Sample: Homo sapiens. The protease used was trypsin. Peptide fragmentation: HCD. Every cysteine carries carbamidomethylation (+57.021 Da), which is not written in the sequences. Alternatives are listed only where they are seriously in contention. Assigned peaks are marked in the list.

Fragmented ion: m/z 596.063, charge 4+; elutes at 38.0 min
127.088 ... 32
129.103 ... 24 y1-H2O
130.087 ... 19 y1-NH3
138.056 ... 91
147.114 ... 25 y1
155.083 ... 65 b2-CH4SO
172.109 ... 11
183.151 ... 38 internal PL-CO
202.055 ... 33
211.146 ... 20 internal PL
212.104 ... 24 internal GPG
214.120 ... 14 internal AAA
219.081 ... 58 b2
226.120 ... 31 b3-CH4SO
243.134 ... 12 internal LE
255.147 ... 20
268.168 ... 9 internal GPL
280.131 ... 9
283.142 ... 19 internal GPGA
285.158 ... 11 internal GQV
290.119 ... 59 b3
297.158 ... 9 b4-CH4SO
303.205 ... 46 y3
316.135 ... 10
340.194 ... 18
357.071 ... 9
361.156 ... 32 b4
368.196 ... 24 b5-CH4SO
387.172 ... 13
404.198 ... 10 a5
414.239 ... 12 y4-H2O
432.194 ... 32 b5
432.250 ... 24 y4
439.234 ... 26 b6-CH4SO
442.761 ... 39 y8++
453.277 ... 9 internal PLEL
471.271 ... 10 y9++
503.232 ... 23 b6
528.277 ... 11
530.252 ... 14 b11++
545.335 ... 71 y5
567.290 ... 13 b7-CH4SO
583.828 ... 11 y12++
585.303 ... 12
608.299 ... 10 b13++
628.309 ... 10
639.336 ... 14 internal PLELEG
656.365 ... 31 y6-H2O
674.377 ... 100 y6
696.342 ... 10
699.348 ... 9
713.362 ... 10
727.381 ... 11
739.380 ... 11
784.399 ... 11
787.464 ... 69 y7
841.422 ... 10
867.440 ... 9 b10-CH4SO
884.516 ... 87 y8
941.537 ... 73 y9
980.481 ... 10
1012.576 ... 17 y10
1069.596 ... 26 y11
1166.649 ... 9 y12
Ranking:
1. AM[Oxidation]AAAAQDKGQVGPGAGPLELEGVK [very strong]
Modified residues: oxidation on M2 | Formula: C101H169N29O35S | Calculated monoisotopic mass: 2380.2057 Da | Share of listed intensity explained: 78% | Protein's organism: Homo sapiens